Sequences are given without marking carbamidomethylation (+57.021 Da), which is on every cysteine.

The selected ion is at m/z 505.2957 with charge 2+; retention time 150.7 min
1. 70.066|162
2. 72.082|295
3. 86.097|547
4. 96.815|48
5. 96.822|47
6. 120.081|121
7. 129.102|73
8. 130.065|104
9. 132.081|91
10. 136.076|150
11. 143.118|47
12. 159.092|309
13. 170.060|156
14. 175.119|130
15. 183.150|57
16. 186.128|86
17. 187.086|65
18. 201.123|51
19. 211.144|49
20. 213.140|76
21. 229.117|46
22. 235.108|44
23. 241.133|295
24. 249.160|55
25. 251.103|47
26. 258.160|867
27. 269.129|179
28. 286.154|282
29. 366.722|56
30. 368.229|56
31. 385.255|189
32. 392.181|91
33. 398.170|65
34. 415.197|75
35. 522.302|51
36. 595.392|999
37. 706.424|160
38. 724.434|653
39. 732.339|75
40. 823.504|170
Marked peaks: 175.119 (y1), 385.255 (y3), 595.392 (y5), 724.434 (y6), 823.504 (y7), 286.154 (b2), 415.197 (b3), 368.229 (y3-NH3), 706.424 (y6-H2O), 258.160 (a2), 183.150 (int PL-CO), 201.123 (int VE-CO), 211.144 (int PL), 229.117 (int VE), 70.066 (immonium P), 72.082 (immonium V), 86.097 (immonium L/I), 159.092 (immonium W)
Peptide call: WVEPLPLR [99%]
Modifications: none | Formula: C49H76N12O11 | Error: +1.2 ppm | Explained intensity: 72%

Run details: The sample: organism: Synechococcus; treatment: uninfected. Proteins were digested with trypsin. The mass spectrometer used was Q Exactive, with HCD as the fragmentation method.